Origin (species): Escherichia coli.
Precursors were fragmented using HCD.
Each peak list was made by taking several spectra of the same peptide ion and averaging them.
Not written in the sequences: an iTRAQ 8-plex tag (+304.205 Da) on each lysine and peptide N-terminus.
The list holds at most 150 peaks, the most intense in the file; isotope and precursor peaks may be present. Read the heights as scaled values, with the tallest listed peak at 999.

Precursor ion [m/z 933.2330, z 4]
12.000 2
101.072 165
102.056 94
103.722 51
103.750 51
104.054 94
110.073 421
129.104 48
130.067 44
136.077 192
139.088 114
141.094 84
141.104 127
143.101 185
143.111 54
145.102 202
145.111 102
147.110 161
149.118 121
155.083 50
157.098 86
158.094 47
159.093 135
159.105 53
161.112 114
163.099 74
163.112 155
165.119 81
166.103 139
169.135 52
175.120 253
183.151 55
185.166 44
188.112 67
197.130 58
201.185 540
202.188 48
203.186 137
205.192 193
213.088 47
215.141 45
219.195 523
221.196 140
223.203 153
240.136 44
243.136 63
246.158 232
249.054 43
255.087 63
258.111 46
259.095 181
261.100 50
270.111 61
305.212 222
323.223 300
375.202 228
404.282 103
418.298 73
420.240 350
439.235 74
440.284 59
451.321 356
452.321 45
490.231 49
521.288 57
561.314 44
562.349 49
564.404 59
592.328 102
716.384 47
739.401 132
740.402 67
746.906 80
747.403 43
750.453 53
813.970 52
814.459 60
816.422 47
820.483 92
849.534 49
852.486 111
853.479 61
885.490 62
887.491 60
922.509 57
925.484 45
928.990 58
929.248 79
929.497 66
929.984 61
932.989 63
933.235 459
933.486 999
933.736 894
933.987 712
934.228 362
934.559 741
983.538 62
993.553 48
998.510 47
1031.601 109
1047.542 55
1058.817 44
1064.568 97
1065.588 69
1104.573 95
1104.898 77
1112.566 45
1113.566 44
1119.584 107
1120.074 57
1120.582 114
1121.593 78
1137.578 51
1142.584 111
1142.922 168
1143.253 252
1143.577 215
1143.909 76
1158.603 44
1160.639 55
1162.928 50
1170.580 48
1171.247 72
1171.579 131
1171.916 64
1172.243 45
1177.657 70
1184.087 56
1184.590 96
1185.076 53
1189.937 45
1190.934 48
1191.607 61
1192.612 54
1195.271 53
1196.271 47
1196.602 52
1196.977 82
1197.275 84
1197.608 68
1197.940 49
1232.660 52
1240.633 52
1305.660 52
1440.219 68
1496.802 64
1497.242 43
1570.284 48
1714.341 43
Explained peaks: y1 +R (175.120), y2 +A (246.158), y3 +E (375.202), y4 +D (490.231), y6 +AK (993.553), y7^2 +Q (561.314), y10^2 +EIE (746.906), y13^2 +ELD (925.484), b1 +D (420.240), b2 +T (521.288), b3 +A (592.328), b4 +F (739.401), b5 +L (852.486), b6 +M (983.538), b7 +E (1112.566), b8 +Q (1240.633), b16^2 (1119.584), b17^2 +E (1184.087), y1-NH3 (158.094), y8-H2O (1232.660), precursor-NH3^4 (928.990), precursor^4 (933.235), Imm-Q (101.072), Imm-E (102.056), Imm-M (104.054), tag ion (305.212), b4+i (740.402), y10^2+i (747.403), b5+i (853.479), precursor-NH3^4+i (929.248), precursor-NH3^4+2i (929.497), precursor^4+i (933.486), precursor^4+2i (933.736), precursor^4+3i (933.987), b7+i (1113.566), b16^2+i (1120.074), b16^2+2i (1120.582), b17^2+i (1184.590), b17^2+2i (1185.076)
Interpretation: DTAFLMEQLELREELDEIEQAKDEAR (confidence 99%)
PTMs: only the fixed ones; Chemical formula: C146[13C]14H261N41[15N]2O56S; Calculated mass: 3728.9028 Da; Explained intensity: 36%; Cleavages seen: 17 of 25; Protein: Co-chaperone protein HscB (hscB, P0A6L9); Position in protein: 88-113